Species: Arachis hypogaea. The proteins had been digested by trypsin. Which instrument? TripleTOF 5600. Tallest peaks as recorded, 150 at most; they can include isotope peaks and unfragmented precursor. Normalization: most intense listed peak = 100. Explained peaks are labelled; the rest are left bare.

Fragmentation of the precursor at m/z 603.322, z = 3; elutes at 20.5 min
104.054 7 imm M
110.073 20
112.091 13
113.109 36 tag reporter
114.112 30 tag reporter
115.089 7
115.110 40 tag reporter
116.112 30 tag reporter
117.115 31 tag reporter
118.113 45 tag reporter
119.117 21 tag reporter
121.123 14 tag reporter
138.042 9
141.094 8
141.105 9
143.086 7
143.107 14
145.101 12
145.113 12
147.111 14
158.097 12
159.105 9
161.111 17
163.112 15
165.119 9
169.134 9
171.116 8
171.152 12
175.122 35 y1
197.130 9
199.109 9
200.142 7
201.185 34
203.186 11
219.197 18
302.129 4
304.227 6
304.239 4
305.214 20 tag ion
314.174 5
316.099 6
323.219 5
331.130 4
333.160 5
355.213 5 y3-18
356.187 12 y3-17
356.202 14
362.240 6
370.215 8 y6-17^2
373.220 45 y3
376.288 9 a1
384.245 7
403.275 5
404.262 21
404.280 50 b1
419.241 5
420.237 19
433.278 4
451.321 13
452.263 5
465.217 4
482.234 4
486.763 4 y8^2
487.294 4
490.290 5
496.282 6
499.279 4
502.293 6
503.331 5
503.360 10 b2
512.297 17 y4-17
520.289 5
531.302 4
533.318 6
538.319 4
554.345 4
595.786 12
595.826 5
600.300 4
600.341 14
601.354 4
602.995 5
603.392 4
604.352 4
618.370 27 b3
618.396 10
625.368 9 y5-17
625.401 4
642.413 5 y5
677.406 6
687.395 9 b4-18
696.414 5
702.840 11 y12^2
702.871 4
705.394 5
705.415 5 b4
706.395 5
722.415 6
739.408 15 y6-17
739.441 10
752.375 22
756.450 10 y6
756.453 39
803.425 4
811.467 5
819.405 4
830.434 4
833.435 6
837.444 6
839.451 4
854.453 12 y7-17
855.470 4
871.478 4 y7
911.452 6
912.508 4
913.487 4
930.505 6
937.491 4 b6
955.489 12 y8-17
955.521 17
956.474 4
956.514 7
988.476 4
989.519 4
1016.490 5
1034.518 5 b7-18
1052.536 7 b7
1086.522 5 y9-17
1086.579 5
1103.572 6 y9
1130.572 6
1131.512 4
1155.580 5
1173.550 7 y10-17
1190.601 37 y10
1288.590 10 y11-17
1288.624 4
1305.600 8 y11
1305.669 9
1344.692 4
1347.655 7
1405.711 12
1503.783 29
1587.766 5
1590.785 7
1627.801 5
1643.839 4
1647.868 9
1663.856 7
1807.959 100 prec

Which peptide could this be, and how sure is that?
[iTRAQ8plex]-VVDSMTDNLRPTR, 0.99

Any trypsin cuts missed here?
It has none.

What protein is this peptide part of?
Pyruvate kinase (Ahy_A02g005572, A0A445E7K7), residues 378 to 390 (other genes whose proteins hold it: 8).